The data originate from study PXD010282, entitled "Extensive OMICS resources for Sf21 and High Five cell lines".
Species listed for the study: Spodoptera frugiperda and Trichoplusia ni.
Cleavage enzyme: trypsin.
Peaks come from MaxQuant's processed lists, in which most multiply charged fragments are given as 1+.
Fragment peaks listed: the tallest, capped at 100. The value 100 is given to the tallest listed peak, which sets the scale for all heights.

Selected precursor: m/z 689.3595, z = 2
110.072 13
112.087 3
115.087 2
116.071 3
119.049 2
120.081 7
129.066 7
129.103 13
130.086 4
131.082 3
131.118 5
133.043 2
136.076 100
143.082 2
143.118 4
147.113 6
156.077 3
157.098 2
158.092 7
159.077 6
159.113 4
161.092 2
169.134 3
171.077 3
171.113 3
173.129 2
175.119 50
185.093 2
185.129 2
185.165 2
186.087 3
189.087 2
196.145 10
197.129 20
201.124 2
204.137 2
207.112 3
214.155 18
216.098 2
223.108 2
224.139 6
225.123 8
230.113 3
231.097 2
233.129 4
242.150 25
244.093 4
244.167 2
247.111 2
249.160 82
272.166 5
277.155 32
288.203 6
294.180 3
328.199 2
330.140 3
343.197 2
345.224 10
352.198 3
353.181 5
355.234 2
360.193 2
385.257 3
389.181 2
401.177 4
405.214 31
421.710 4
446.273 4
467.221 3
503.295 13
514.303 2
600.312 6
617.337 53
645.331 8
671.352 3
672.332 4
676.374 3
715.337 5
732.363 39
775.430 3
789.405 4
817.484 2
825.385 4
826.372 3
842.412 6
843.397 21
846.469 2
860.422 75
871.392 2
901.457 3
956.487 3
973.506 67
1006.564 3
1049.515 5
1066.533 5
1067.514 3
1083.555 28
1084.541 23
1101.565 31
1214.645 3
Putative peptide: YLQIQDNGTGIR (prob. 0.99)
Modifications: none
Formula: C59H96N18O20
Monoisotopic mass: 1376.7048 Da
Precursor error: -0.3 ppm
Matched intensity: 75%
Precursor neutral mass: 1376.704 Da
Residues the ladder does not order: none
Peak labels:
112.087	imm(R-NH3)
131.082	internal GT-CO
136.076	imm(Y)
143.118	internal GI-CO
158.092	y1-NH3
159.077	internal GT
171.113	internal GI
175.119	y1
214.155	internal LQ-CO
216.098	internal GTG
242.150	internal LQ
244.093	internal QD
249.160	a2
277.155	b2
288.203	y2
328.199	y3-NH3
330.140	internal NGTG
345.224	y3
355.234	internal LQI
405.214	b3
421.710	y8-H2O^2
446.273	y4
503.295	y5
600.312	y6-NH3
617.337	y6
715.337	y7-NH3
732.363	y7
842.412	y8-H2O
843.397	y8-NH3
860.422	y8
956.487	y9-NH3
973.506	y9
1083.555	y10-H2O
1084.541	y10-NH3
1101.565	y10
1214.645	y11